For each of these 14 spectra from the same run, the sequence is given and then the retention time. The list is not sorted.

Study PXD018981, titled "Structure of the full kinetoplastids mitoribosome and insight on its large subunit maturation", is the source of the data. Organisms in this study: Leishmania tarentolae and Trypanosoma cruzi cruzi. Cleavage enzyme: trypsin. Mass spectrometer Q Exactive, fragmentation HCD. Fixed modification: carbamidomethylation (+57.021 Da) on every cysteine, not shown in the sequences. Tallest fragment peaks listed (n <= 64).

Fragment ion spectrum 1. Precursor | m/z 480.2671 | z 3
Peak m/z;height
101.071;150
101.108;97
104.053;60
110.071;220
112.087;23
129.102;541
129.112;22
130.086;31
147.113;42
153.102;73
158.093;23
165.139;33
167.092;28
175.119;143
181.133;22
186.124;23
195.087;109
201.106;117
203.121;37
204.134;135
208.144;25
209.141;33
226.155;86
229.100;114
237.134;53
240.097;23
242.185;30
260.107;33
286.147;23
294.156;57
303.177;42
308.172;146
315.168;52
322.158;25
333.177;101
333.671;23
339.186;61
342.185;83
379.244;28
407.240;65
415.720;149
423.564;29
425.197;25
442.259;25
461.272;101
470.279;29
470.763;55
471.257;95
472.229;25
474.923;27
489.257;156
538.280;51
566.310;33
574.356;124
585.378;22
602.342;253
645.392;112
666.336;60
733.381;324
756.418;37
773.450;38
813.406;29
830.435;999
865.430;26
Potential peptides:
#1 LGHVMQQALKEGK (prob. 0.99)
Annotated peaks: 101.071 imm. Q | 101.108 imm. K | 104.053 imm. M | 110.071 imm. H | 129.102 y(1)-18 | 130.086 y(1)-17 | 147.113 y(1) | 153.102 b(2)-18 | 167.092 y(3)^2+ | 186.124 y(2)-18 | 204.134 y(2) | 294.156 int GHV | 308.172 b(3) | 315.168 y(3)-18 | 333.177 y(3) | 333.671 b(6)^2+ | 379.244 a(4) | 407.240 b(4) | 423.564 y(11)^3+ | 425.197 int GHVM | 461.272 y(4) | 538.280 b(5) | 566.310 y(10)^2+ | 574.356 y(5) | 645.392 y(6) | 666.336 b(6) | 756.418 y(7)-17 | 773.450 y(7) | 865.430 b(8)
RT: 57.1 min

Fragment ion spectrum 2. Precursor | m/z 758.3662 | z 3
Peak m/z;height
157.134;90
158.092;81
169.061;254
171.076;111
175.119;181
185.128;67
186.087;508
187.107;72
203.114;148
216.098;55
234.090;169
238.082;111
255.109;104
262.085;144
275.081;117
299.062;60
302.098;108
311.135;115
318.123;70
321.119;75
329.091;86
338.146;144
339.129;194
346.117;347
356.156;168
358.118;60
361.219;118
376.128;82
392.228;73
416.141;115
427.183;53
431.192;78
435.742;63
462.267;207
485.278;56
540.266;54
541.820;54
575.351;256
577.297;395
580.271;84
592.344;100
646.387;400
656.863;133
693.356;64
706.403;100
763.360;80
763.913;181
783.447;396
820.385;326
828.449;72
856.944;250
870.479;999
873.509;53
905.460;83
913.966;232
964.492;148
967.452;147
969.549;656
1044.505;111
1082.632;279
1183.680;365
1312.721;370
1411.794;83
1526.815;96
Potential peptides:
#1 ANCTNGEDVETLVSHALTSVR (prob. 0.99)
Annotated peaks: 158.092 a(2) | 169.061 b(2)-17 | 175.119 y(1) | 186.087 b(2) | 187.107 int VS | 216.098 int TN | 234.090 int CT-28 | 262.085 int CT | 275.081 int NC | 302.098 int GED | 318.123 a(3) | 329.091 b(3)-17 | 346.117 b(3) | 358.118 int NCT-18 | 361.219 y(3) | 376.128 int NCT | 392.228 y(7)^2+ | 416.141 int NGED | 435.742 y(8)^2+ | 462.267 y(4) | 485.278 y(9)^2+ | 541.820 y(10)^2+ | 575.351 y(5) | 592.344 y(11)^2+ | 646.387 y(6) | 656.863 y(12)^2+ | 706.403 y(13)^2+ | 763.913 y(14)^2+ | 783.447 y(7) | 856.944 y(16)^2+ | 870.479 y(8) | 905.460 y(17)-17^2+ | 913.966 y(17)^2+ | 964.492 y(18)^2+ | 969.549 y(9) | 1044.505 y(19)^2+ | 1082.632 y(10) | 1183.680 y(11) | 1312.721 y(12) | 1411.794 y(13) | 1526.815 y(14)
Another precursor seems to contribute: ALEEHIQSAAYKELHRPALTTSAMGLFGGEPGFEK/5 at m/z 757.99, with 185.128 b(2) | 577.297 y(5) | 580.271 b(5) | 693.356 b(6) | 763.360 y(7) | 820.385 y(8) | 967.452 y(9)
RT: 132.3 min

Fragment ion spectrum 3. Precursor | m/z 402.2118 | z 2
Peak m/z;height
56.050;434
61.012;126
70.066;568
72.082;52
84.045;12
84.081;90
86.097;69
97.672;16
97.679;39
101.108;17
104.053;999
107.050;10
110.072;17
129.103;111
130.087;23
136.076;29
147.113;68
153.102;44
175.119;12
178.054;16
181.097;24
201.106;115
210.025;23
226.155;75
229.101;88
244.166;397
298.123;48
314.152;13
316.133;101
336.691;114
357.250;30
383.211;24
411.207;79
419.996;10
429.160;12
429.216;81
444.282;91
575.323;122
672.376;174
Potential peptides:
#1 MPMSLPK (prob. 0.99)
Annotated peaks: 70.066 imm. P | 84.081 imm. K-17 | 86.097 imm. L/I | 101.108 imm. K | 104.053 imm. M | 129.103 y(1)-18 | 130.087 y(1)-17 | 147.113 y(1) | 201.106 a(2) | 226.155 y(2)-18 | 229.101 b(2) | 244.166 y(2) | 298.123 int PMS-18 | 316.133 int PMS | 336.691 y(6)^2+ | 357.250 y(3) | 429.160 b(4)-18 | 429.216 int PMSL | 444.282 y(4) | 575.323 y(5) | 672.376 y(6)
RT: 69.4 min

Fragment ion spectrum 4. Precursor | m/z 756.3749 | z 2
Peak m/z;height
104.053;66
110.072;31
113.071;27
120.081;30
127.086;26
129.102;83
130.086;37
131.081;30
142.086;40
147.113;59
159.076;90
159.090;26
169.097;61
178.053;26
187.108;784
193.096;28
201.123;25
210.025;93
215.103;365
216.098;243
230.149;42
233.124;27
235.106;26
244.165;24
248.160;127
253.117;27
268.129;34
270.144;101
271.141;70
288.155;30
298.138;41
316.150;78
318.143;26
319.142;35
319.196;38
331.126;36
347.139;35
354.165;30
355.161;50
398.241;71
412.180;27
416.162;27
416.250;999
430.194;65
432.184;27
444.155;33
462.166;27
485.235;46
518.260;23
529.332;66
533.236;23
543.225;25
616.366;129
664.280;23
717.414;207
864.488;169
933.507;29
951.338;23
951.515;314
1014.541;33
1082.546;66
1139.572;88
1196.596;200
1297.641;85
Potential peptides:
#1 DVTGGMSFTSLPATK (prob. 0.99)
Annotated peaks: 104.053 imm. M | 120.081 imm. F | 129.102 y(1)-18 | 130.086 y(1)-17 | 131.081 int TG-28 | 147.113 y(1) | 159.076 int TG | 169.097 int PA | 187.108 a(2) | 201.123 int VT | 215.103 b(2) | 216.098 int TGG | 230.149 y(2)-18 | 235.106 int SF | 248.160 y(2) | 270.144 int PAT | 288.155 a(3) | 298.138 b(3)-18 | 316.150 b(3) | 319.196 y(3) | 347.139 int TGGM | 355.161 b(4)-18 | 398.241 y(4)-18 | 412.180 b(5)-18 | 416.250 y(4) | 430.194 b(5) | 529.332 y(5) | 543.225 b(6)-18 | 616.366 y(6) | 717.414 y(7) | 864.488 y(8) | 933.507 y(9)-18 | 951.515 y(9) | 1082.546 y(10) | 1139.572 y(11) | 1196.596 y(12) | 1297.641 y(13)
RT: 108.9 min

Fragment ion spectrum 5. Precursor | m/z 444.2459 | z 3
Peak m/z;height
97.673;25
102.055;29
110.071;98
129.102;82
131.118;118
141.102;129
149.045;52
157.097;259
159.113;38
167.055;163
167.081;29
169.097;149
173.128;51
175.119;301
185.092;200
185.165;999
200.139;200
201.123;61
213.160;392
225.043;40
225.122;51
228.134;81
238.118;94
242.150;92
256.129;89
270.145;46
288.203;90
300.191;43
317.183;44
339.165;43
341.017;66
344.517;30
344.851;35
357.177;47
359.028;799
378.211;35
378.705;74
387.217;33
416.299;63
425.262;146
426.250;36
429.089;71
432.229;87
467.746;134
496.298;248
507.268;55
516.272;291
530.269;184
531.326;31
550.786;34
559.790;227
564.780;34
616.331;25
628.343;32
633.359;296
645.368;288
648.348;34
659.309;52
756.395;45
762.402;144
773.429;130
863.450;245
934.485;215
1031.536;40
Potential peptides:
#1 VLSPATEHAHLR (prob. 0.99)
Annotated peaks: 102.055 imm. E | 110.071 imm. H | 141.102 int PA-28 | 157.097 int SP-28 | 167.081 int SP-18 | 169.097 int PA | 173.128 int LS-28 | 175.119 y(1) | 185.092 int SP | 185.165 a(2) | 201.123 int LS | 213.160 b(2) | 238.118 int SPA-18 | 256.129 int SPA | 270.145 int PAT | 288.203 y(2) | 300.191 b(3) | 317.183 y(5)^2+ | 344.517 y(9)^3+ | 344.851 y(9)^3+ isotope | 357.177 int SPAT | 425.262 y(3) | 432.229 y(7)^2+ | 467.746 y(8)^2+ | 496.298 y(4) | 507.268 y(9)-18^2+ | 516.272 y(9)^2+ | 550.786 y(10)-18^2+ | 559.790 y(10)^2+ | 616.331 y(11)^2+ | 633.359 y(5) | 762.402 y(6) | 863.450 y(7) | 934.485 y(8) | 1031.536 y(9)
RT: 42.2 min

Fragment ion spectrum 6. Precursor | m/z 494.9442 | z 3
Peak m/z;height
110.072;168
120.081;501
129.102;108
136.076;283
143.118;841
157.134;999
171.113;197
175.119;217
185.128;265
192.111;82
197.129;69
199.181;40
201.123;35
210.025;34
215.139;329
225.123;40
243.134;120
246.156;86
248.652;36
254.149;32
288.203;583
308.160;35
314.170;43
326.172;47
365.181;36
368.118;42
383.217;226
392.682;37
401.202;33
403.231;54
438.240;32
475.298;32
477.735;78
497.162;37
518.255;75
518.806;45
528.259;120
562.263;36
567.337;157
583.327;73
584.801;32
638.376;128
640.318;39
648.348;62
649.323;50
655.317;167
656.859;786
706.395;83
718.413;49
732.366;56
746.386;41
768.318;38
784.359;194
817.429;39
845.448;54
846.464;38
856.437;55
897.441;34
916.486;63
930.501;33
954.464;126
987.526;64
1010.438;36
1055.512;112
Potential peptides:
#1 AVFERELAALHAR (prob. 0.99)
Annotated peaks: 110.072 imm. H | 120.081 imm. F | 143.118 a(2) | 157.134 int LA-28 | 171.113 b(2) | 175.119 y(1) | 185.128 int LA | 192.111 y(3)^2+ | 215.139 int EL-28 | 225.123 int EL-18 | 243.134 int EL | 246.156 y(2) | 248.652 y(4)^2+ | 314.170 int ELA | 383.217 y(3) | 438.240 y(11)^3+ | 518.806 y(9)^2+ | 562.263 int FERE | 567.337 y(5) | 583.327 y(10)^2+ | 638.376 y(6) | 648.348 y(11)-17^2+ | 656.859 y(11)^2+ | 706.395 y(12)^2+ | 732.366 b(6) | 845.448 b(7) | 916.486 b(8) | 987.526 b(9)
RT: 90.7 min

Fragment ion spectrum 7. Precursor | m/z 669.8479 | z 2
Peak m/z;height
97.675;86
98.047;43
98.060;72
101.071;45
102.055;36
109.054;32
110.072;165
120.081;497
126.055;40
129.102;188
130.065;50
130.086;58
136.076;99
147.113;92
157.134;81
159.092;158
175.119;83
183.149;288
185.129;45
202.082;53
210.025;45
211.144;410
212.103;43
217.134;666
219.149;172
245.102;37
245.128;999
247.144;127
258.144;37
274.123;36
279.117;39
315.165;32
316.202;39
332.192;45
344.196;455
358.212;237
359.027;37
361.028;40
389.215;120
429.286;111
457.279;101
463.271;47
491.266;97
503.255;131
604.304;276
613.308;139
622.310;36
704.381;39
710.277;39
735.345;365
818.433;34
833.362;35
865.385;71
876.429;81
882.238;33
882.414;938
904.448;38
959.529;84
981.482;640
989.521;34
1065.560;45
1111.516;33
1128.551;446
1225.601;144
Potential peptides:
#1 IPFVFMTNGGQK (prob. 0.99)
Annotated peaks: 101.071 imm. Q | 120.081 imm. F | 129.102 y(1)-18 | 130.086 y(1)-17 | 147.113 y(1) | 183.149 a(2) | 211.144 b(2) | 217.134 int PF-28 | 219.149 int FV-28 | 245.128 int PF | 247.144 int FV | 258.144 y(2)-17 | 279.117 int FM | 315.165 y(3)-17 | 332.192 y(3) | 344.196 int PFV | 358.212 b(3) | 389.215 y(4) | 429.286 a(4) | 457.279 b(4) | 491.266 int PFVF | 503.255 y(5) | 604.304 y(6) | 613.308 y(11)^2+ | 622.310 int PFVFM | 735.345 y(7) | 818.433 b(7)-18 | 865.385 y(8)-17 | 882.414 y(8) | 981.482 y(9) | 1111.516 y(10)-17 | 1128.551 y(10) | 1225.601 y(11)
RT: 114.8 min

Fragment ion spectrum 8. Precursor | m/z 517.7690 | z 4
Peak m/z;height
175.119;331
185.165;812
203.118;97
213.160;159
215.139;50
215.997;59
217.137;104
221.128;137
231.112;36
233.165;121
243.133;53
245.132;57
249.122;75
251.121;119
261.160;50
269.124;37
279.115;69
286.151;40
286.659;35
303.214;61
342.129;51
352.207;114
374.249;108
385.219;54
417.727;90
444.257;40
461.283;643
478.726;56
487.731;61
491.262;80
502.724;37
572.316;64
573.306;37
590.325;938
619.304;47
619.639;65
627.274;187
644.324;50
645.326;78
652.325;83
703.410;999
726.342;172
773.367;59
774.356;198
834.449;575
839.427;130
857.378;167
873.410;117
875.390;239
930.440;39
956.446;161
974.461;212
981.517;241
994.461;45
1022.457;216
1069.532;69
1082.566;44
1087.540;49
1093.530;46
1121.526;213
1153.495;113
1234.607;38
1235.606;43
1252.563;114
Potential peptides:
#1 IVERPEDFTFMLESAKR (prob. 0.99)
Annotated peaks: 175.119 y(1) | 185.165 a(2) | 213.160 b(2) | 215.139 int LE-28 | 217.137 int ML-28 | 221.128 int FT-28 | 231.112 int FT-18 | 243.133 int LE | 245.132 int ML | 249.122 int FT | 251.121 int FM-28 | 279.115 int FM | 286.151 int ER | 286.659 y(5)-18^2+ | 303.214 y(2) | 342.129 int PED | 352.207 y(6)^2+ | 374.249 y(3) | 385.219 int VER | 417.727 y(7)^2+ | 444.257 y(4)-17 | 461.283 y(4) | 491.262 y(8)^2+ | 572.316 y(5)-18 | 590.325 y(5) | 619.304 y(15)^3+ | 619.639 y(15)^3+ isotope | 652.325 y(16)^3+ | 703.410 y(6) | 834.449 y(7) | 839.427 b(7) | 981.517 y(8) | 1069.532 b(9)-18 | 1082.566 y(9) | 1087.540 b(9) | 1234.607 b(10) | 1235.606 b(10) isotope
RT: 113.5 min

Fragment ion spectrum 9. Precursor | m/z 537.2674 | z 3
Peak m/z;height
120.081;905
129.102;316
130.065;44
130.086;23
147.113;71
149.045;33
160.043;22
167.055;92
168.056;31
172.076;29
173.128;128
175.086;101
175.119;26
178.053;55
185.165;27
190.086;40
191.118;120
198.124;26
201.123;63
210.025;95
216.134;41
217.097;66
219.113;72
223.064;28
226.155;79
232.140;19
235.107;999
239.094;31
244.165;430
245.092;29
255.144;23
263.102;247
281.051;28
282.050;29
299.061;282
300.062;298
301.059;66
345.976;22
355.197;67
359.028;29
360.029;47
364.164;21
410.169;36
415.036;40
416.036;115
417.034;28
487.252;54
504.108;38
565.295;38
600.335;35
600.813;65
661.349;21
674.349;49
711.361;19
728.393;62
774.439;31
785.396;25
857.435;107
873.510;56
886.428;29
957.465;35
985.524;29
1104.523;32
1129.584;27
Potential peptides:
#1 DFFAGSKEQLNEPK (prob. 0.99)
Annotated peaks: 120.081 imm. F | 129.102 y(1)-18 | 130.086 y(1)-17 | 147.113 y(1) | 191.118 int FA-28 | 198.124 int SK-18 | 216.134 int SK | 219.113 int FA | 226.155 y(2)-18 | 235.107 a(2) | 244.165 y(2) | 245.092 b(2)-18 | 263.102 b(2) | 355.197 y(3)-18 | 410.169 b(3) | 487.252 y(4) | 565.295 y(10)^2+ | 600.335 y(5) | 600.813 y(11)^2+ | 674.349 y(12)^2+ | 711.361 y(6)-17 | 728.393 y(6) | 857.435 y(7) | 985.524 y(8) | 1129.584 y(10)
RT: 80.7 min

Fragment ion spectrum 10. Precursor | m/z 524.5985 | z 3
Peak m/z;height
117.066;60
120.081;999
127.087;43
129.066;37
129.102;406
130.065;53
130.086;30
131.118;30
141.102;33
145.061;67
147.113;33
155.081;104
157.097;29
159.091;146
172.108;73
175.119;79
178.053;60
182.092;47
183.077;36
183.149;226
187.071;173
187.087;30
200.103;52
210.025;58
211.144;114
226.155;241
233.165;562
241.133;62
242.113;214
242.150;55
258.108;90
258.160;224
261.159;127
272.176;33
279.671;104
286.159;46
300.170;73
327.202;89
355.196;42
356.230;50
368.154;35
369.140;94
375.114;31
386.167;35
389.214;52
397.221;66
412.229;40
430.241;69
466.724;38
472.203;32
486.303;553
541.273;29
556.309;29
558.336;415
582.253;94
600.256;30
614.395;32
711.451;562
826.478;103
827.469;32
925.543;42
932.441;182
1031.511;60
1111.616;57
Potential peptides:
#1 SGPLWVGSDDPRASK (prob. 0.99)
Annotated peaks: 117.066 a(2) | 129.102 y(1)-18 | 130.086 y(1)-17 | 145.061 b(2) | 147.113 y(1) | 159.091 imm. W | 242.113 b(3) | 279.671 y(5)^2+ | 327.202 a(4) | 355.196 b(4) | 466.724 y(9)^2+ | 541.273 b(5) | 558.336 y(5) | 932.441 y(9) | 1031.511 y(10)
Another precursor seems to contribute: FLQAGEVDPKPITR/3 at m/z 524.29, with 175.119 y(1) | 261.159 b(2) | 486.303 y(4) | 614.395 y(5) | 711.451 y(6) | 826.478 y(7) | 925.543 y(8) | 1111.616 y(10)
RT: 74.6 min

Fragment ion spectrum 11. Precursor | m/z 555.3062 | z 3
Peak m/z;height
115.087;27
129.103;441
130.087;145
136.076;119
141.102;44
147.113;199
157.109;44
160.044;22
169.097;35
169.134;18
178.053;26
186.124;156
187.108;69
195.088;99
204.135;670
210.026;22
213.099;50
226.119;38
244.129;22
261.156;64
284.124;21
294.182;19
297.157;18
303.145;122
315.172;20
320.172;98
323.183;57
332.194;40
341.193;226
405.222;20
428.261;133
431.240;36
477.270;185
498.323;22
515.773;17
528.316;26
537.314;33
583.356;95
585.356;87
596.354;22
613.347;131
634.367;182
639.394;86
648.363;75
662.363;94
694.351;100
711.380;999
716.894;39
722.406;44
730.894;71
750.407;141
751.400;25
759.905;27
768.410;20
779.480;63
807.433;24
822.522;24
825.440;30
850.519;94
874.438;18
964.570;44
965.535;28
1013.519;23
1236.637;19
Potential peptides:
#1 RGTLPADYRPPVHGK (prob. 0.99)
Annotated peaks: 129.103 y(1)-18 | 130.087 y(1)-17 | 136.076 imm. Y | 141.102 int PA-28 | 147.113 y(1) | 169.097 int PA | 186.124 y(2)-18 | 187.108 y(2)-17 | 195.088 int HG | 204.135 y(2) | 284.124 int PAD | 294.182 int PPV | 320.172 int YR | 323.183 y(3)-18 | 341.193 y(3) | 428.261 b(4) | 431.240 int PPVH | 477.270 y(8)^2+ | 515.773 b(9)^2+ | 537.314 y(5) | 596.354 b(6) | 634.367 y(6) | 662.363 b(12)^2+ | 694.351 b(7)-17 | 711.380 b(7) | 716.894 y(13)-18^2+ | 730.894 b(13)^2+ | 874.438 b(8) | 1013.519 b(9)-17 | 1236.637 y(11)
RT: 47.7 min

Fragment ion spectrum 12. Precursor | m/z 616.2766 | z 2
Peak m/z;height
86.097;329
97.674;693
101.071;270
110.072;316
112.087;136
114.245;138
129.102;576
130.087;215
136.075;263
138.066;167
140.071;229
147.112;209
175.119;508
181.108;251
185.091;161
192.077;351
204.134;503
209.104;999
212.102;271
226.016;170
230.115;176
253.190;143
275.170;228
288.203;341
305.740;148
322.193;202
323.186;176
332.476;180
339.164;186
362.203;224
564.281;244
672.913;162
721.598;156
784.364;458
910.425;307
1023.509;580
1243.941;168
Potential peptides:
#1 QTAM[Oxidation]GYMASAGK (prob. 0.99)
Annotated peaks: 101.071 a(1) | 129.102 y(1)-18 | 130.087 y(1)-17 | 136.075 imm. Y | 147.112 y(1) | 204.134 y(2) | 212.102 b(2)-18 | 230.115 b(2) | 275.170 y(3) | 362.203 y(4) | 564.281 y(6) | 784.364 y(8)
RT: 50.0 min

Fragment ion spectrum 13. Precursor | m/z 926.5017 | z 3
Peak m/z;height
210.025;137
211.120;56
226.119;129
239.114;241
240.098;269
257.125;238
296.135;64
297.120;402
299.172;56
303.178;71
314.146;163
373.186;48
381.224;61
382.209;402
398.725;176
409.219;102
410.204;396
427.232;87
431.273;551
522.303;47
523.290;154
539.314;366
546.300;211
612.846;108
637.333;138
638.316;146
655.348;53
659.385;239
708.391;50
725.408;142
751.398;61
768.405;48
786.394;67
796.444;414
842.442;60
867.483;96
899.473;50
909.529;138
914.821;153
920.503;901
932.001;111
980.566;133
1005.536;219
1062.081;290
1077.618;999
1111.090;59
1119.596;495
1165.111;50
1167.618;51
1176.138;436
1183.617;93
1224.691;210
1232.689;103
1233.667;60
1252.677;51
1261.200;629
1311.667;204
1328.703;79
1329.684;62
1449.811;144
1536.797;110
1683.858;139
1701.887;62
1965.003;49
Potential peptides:
#1 QQGLLDLFERQPQFPAIHIDKAGR (prob. 0.99)
Annotated peaks: 226.119 int QP | 239.114 b(2)-18 | 240.098 b(2)-17 | 257.125 b(2) | 296.135 b(3)-18 | 297.120 b(3)-17 | 299.172 int QGL | 303.178 y(3) | 314.146 b(3) | 373.186 int PQF | 398.725 y(7)^2+ | 409.219 b(4)-18 | 410.204 b(4)-17 | 427.232 b(4) | 431.273 y(4) | 522.303 b(5)-18 | 523.290 b(5)-17 | 539.314 y(10)^2+ | 546.300 y(5) | 612.846 y(11)^2+ | 637.333 b(6)-18 | 638.316 b(6)-17 | 655.348 b(6) | 659.385 y(6) | 725.408 y(13)^2+ | 751.398 b(7)-17 | 768.405 b(13)-18^2+ | 796.444 y(7) | 867.483 y(15)^2+ | 899.473 b(15)^2+ | 909.529 y(8) | 920.503 precursor-18^3+ | 932.001 y(16)^2+ | 980.566 y(9) | 1005.536 y(17)^2+ | 1062.081 y(18)^2+ | 1077.618 y(10) | 1111.090 y(19)-17^2+ | 1119.596 y(19)^2+ | 1165.111 b(20)-18^2+ | 1167.618 y(20)-17^2+ | 1176.138 y(20)^2+ | 1183.617 b(10)-17 | 1224.691 y(11) | 1232.689 y(21)^2+ | 1252.677 y(22)-17^2+ | 1261.200 y(22)^2+ | 1311.667 b(11)-17 | 1328.703 b(11) | 1449.811 y(13) | 1536.797 b(13)-17 | 1683.858 b(14)-17
RT: 131.3 min

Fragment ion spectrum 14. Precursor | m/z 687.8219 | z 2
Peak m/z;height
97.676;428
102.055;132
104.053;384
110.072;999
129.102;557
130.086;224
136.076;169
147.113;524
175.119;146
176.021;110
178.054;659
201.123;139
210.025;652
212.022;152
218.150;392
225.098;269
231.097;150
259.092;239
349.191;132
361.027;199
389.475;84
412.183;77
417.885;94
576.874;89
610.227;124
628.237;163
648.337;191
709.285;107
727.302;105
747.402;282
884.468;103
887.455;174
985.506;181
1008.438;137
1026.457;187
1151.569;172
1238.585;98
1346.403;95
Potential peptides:
#1 EEMTHVAEVMAK (prob. 0.99)
Annotated peaks: 102.055 a(1) | 104.053 imm. M | 110.072 imm. H | 129.102 y(1)-18 | 130.086 y(1)-17 | 147.113 y(1) | 201.123 y(2)-17 | 218.150 y(2) | 231.097 a(2) | 259.092 b(2) | 349.191 y(3) | 610.227 b(5)-18 | 628.237 b(5) | 648.337 y(6) | 709.285 b(6)-18 | 727.302 b(6) | 747.402 y(7) | 884.468 y(8) | 985.506 y(9) | 1008.438 b(9)-18 | 1026.457 b(9)
RT: 66.6 min